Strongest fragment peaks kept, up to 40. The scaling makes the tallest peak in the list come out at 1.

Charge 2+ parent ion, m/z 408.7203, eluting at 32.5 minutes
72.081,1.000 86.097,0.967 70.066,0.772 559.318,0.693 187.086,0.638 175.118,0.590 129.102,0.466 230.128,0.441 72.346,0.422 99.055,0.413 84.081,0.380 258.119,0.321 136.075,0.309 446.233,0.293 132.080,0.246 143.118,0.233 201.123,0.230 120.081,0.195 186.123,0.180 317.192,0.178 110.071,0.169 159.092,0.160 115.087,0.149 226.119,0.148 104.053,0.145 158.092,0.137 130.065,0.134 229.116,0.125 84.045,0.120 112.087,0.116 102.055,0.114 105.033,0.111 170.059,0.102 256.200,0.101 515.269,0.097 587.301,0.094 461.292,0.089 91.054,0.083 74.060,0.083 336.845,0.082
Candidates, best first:
1. AWLEAAR (95%)
Modifications: none
Elemental formula: C37H57N11O10
Precursor error: -3.6 ppm
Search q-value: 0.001
From protein: HicB-like antitoxin of toxin-antitoxin system domain-containing protein (NITMOv2_3925, A0A0K2GH75)
Location: 47-53
Organism: Nitrospira moscoviensis
Order taken from the database: A1-W2
Annotated peaks:
72.081,1.000(unassigned) 86.097,0.967(L/I immonium) 70.066,0.772(unassigned) 559.318,0.693(y_5) 187.086,0.638(unassigned) 175.118,0.590(y_1) 129.102,0.466(unassigned) 230.128,0.441(a_2) 72.346,0.422(unassigned) 99.055,0.413(unassigned) 84.081,0.380(unassigned) 258.119,0.321(b_2) 136.075,0.309(unassigned) 446.233,0.293(y_4) 132.080,0.246(unassigned) 143.118,0.233(unassigned) 201.123,0.230(unassigned) 120.081,0.195(unassigned) 186.123,0.180(unassigned) 317.192,0.178(y_3) 110.071,0.169(unassigned) 159.092,0.160(W immonium) 115.087,0.149(unassigned) 226.119,0.148(unassigned) 104.053,0.145(unassigned) 158.092,0.137(y_1-NH3) 130.065,0.134(unassigned) 229.116,0.125(unassigned) 84.045,0.120(E-H2O immonium) 112.087,0.116(R-NH3 immonium) 102.055,0.114(E immonium) 105.033,0.111(unassigned) 170.059,0.102(unassigned) 256.200,0.101(unassigned) 515.269,0.097(unassigned) 587.301,0.094(unassigned) 461.292,0.089(unassigned) 91.054,0.083(unassigned) 74.060,0.083(unassigned) 336.845,0.082(unassigned)

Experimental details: The sample under study is from Nitrospira moscoviensis. Sample details: run type: fraction series; strain: M-1; genome: NZ_CP011801.1; material: cells; medium: NOB mineral salts medium with nitrite; setting: membrane bioreactor, steady state; extract: soluble protein fraction, high pH reversed-phase fractionated; fraction: high pH fraction 4. Digested with trypsin. Data were collected on Q Exactive.